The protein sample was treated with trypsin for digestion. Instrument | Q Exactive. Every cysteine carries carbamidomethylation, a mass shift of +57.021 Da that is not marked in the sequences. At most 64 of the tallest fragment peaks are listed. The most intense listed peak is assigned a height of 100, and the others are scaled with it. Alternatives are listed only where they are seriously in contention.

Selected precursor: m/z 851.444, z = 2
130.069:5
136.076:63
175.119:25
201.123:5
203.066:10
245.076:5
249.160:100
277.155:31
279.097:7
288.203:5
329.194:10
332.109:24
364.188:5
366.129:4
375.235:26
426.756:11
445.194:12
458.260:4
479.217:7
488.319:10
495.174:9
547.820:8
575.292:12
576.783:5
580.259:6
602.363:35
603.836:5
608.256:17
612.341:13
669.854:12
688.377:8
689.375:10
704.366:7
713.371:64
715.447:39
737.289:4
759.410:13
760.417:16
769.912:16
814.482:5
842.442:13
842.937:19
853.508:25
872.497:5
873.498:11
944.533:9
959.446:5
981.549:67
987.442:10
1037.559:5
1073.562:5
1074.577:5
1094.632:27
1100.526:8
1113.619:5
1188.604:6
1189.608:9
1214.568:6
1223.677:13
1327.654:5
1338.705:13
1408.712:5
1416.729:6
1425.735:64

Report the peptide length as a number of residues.
Its length is 14 residues.

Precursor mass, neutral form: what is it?
The expression (m/z − 1.00728) × 2 evaluates to 1700.873 Da.

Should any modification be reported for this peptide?
The answer is no.

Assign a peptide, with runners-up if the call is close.
YISDEIEHLNISLR
Confidence in the match: very strong, 99%

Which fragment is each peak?
  175.12 y1
  288.20 y2
  375.24 y3
  488.32 y4
  602.36 y5
  715.45 y6
  426.76 y7^2
  981.55 y8
  1094.63 y9
  547.82 y9^2
  1223.68 y10
  612.34 y10^2
  1338.71 y11
  669.85 y11^2
  1425.74 y12
  713.37 y12^2
  769.91 y13^2
  277.16 b2
  364.19 b3
  479.22 b4
  608.26 b5
  987.44 b8
  1100.53 b9
  1214.57 b10
  1327.65 b11
  1408.71 y12-NH3
  704.37 y12-H2O^2
  249.16 a2
  580.26 a5
  959.45 a8
  842.44 precursor-H2O^2
  842.94 precursor-NH3^2
  201.12 internal-IS
  203.07 internal-SD
  245.08 internal-DE
  332.11 internal-SDE
  445.19 internal-ISDE
  136.08 immonium Y

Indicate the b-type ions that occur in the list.
b2, b3, b4, b5, b8, b9, b10 and b11.

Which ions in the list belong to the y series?
y1, y2, y3, y4, y5, y6, y7, y8, y9, y10, y11, y12 and y13.